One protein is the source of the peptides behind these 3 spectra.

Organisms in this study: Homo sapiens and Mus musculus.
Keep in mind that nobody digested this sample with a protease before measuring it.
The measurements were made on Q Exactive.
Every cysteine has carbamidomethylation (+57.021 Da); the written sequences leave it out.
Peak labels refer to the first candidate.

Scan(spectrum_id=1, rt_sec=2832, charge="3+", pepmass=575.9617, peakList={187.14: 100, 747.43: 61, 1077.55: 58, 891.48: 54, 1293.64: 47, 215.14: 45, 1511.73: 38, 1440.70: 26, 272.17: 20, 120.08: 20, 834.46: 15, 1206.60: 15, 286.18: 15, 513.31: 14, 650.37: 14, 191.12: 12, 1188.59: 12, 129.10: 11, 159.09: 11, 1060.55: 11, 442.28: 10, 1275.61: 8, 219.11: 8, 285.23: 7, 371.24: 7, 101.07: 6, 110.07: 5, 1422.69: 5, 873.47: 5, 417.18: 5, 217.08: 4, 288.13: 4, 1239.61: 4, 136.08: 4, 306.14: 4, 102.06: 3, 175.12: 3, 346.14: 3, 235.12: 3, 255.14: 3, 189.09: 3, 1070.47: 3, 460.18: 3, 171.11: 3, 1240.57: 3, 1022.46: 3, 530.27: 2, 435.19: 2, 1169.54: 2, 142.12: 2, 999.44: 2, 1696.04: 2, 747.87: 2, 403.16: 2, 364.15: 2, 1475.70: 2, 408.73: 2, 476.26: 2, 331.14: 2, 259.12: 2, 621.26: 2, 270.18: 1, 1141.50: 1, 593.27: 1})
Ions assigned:
  187.14 a2
  747.43 y7
  1077.55 y10
  891.48 y9
  1293.64 y12
  215.14 b2
  1511.73 y14
  1440.70 y13
  272.17 y2
  120.08 imm F
  834.46 y8
  1206.60 y11
  286.18 b3
  513.31 y5
  650.37 y6
  191.12 internal-AF-CO
  1188.59 y11-H2O
  159.09 imm W
  442.28 y4
  1275.61 y12-H2O
  219.11 internal-AF
  371.24 y3
  110.07 imm H
  1422.69 y13-H2O
  873.47 y9-H2O
  217.08 internal-SE
  288.13 internal-AFS-H2O
  306.14 internal-AFS
  102.06 imm E
  175.12 y1
  346.14 internal-FSE-H2O
  235.12 internal-PH
  255.14 y2-NH3
  189.09 internal-SE-CO
  460.18 internal-SEWG
  171.11 internal-AV
  530.27 y10-H2O++
  435.19 internal-AFSE
  747.87 y14-NH3++
  403.16 internal-SEW
  364.15 internal-FSE
  408.73 y8-H2O++
  476.26 internal-PHAAV
  331.14 internal-WGS
Proposed peptide: TLAFSEWGSPHAAVPR
Confidence: 99%

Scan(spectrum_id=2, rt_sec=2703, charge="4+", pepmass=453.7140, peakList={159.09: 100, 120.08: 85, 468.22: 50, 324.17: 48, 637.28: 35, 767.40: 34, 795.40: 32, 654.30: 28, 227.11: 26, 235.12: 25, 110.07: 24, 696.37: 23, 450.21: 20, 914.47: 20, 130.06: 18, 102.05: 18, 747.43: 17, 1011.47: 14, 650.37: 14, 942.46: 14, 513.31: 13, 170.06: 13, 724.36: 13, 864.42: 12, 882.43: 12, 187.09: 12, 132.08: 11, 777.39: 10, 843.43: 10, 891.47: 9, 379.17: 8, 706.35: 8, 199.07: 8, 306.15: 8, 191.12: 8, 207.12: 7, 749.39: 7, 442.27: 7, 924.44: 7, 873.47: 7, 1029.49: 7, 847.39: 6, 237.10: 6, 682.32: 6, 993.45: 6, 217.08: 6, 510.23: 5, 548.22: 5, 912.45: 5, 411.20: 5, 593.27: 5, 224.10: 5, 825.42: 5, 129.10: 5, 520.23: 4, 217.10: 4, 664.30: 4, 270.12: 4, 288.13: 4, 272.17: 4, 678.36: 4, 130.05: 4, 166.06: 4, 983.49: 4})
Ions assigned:
  159.09 imm W
  120.08 imm F
  468.22 y5
  324.17 y3
  767.40 a7
  795.40 b7
  654.30 y6
  227.11 y2
  235.12 internal-PH
  110.07 imm H
  696.37 a6
  450.21 y5-H2O
  914.47 a8
  1011.47 b9-H2O
  942.46 b8
  724.36 b6
  777.39 b7-H2O
  379.17 internal-GSPH
  706.35 b6-H2O
  199.07 internal-DT-H2O
  306.15 y3-H2O
  207.12 internal-PH-CO
  924.44 b8-H2O
  1029.49 b9
  217.08 internal-DT
  510.23 b4
  411.20 y4
  593.27 b5-H2O
  664.30 b11-NH3++
Proposed peptide: HKEDTLAFSEWGSPHA
Confidence: 99%

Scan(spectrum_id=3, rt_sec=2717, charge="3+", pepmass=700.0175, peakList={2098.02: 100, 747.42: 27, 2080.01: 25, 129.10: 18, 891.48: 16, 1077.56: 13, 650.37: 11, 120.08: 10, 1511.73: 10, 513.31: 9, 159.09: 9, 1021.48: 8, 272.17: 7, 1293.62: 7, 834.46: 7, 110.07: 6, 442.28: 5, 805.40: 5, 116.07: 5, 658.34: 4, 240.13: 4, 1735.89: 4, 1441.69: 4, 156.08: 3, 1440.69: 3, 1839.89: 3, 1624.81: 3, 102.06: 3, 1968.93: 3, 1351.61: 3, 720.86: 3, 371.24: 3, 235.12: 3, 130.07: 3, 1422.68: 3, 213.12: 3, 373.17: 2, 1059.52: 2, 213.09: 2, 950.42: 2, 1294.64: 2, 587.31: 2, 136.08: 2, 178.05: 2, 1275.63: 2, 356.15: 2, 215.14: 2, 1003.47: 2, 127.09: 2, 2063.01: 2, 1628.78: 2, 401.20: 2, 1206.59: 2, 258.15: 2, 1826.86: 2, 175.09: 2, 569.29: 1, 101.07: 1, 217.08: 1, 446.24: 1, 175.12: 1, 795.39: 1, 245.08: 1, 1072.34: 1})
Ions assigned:
  2098.02 precursor
  747.42 y7
  891.48 y9
  1077.56 y10
  650.37 y6
  120.08 imm F
  1511.73 y14
  513.31 y5
  159.09 imm W
  1021.48 b9
  272.17 y2
  1293.62 y12
  834.46 y8
  110.07 imm H
  442.28 y4
  805.40 b7
  658.34 b6
  240.13 b2-H2O
  1441.69 y13 13C
  1440.69 y13
  1624.81 y15
  102.06 imm E
  1351.61 b12
  720.86 y13++
  371.24 y3
  235.12 internal-PH
  1422.68 y13-H2O
  373.17 b3
  587.31 b5
  1275.63 y12-H2O
  215.14 internal-TL
  1003.47 b9-H2O
  401.20 internal-DTLA
  1206.59 y11
  258.15 b2
  1826.86 b17
  569.29 b5-H2O
  217.08 internal-DT
  446.24 y9++
  175.12 y1
  245.08 internal-ED
Proposed peptide: KEDTLAFSEWGSPHAAVPR
Confidence: 99%

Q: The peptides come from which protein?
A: Pancreatic polypeptide prohormone (PPY, P01298, Homo sapiens).

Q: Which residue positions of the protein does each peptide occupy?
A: HKEDTLAFSEWGSPHA (69-84), KEDTLAFSEWGSPHAAVPR (70-88), TLAFSEWGSPHAAVPR (73-88).

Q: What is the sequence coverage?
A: They account for 20 of the protein's 95 residues (21%).